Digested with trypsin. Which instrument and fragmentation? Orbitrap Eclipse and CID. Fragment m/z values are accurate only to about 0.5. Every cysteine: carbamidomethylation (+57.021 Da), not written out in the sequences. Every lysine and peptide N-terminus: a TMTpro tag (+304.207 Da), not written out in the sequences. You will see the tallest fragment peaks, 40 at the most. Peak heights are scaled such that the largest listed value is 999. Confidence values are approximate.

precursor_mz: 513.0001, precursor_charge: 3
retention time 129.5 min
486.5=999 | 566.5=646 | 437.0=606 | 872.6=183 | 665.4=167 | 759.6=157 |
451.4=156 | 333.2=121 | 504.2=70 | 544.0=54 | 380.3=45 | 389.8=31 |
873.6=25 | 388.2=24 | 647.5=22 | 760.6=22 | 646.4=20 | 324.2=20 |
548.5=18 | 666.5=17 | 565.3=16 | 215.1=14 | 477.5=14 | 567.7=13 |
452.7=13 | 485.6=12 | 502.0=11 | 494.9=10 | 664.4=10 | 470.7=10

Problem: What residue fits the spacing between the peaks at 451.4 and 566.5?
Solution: The gap amounts to 115.1; the matching residue is aspartate (D) at residue mass 115.0.

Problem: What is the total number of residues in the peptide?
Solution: 8 residues long.

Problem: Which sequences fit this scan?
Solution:
* LLDLLVDK | 99%

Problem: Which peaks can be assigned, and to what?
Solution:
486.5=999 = b_6^2+ | 566.5=646 = y_2 | 437.0=606 = b_5^2+ | 872.6=183 = b_5 | 665.4=167 = y_3 | 759.6=157 = b_4 |
451.4=156 = y_1 | 333.2=121 = y_3^2+ | 504.2=70 = y_6^2+ | 544.0=54 = b_7^2+ | 380.3=45 = b_4^2+ | 389.8=31 = y_4^2+ |
873.6=25 = none | 388.2=24 = none | 647.5=22 = y_3-18 | 760.6=22 = b_4 iso1 | 646.4=20 = b_3 | 324.2=20 = none |
548.5=18 = none | 666.5=17 = y_3 iso1 | 565.3=16 = none | 215.1=14 = none | 477.5=14 = none | 567.7=13 = none |
452.7=13 = none | 485.6=12 = none | 502.0=11 = none | 494.9=10 = none | 664.4=10 = none | 470.7=10 = none

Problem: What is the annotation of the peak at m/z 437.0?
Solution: The peak at m/z 437.0 is assigned to b_5^2+, which represents the first 5 residues (LLDLL), charge 2+.

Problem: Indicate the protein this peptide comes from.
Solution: ATPase family, AAA domain containing 2B (Atad2b, E9Q166), residues 1406 to 1413.

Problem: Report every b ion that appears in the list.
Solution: b3, b4, b5, b6 and b7.

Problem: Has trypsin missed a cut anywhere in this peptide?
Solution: No missed cleavages.